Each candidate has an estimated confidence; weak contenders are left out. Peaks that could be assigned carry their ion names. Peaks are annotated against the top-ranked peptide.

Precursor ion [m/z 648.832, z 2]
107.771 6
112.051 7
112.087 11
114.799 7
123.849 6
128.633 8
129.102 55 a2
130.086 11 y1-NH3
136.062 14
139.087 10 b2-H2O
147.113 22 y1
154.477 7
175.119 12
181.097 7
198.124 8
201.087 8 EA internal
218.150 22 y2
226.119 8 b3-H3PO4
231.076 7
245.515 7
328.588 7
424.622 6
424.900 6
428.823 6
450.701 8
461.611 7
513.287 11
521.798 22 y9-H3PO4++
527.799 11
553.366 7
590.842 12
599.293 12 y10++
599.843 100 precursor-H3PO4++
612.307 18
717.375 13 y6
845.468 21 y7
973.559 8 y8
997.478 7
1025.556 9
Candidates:
1) VGS[Phospho]KKEIQEAK: secure, 99%
Modified residues: phosphorylation on S3 | Elemental formula: C52H94N15O21P | Theoretical neutral mass: 1295.6486 Da | Explained intensity: 58% | Cleavages seen: 6 of 10 | Precursor neutral mass: 1295.649 Da | Residues whose order the peaks leave open: G2-S3, E6-E9

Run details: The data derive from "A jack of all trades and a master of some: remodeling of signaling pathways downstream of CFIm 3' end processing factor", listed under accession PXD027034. Sampled organism(s): Homo sapiens. Recorded for this sample: material: cultured cells (cell line). Acquisition was done on Q Exactive HF.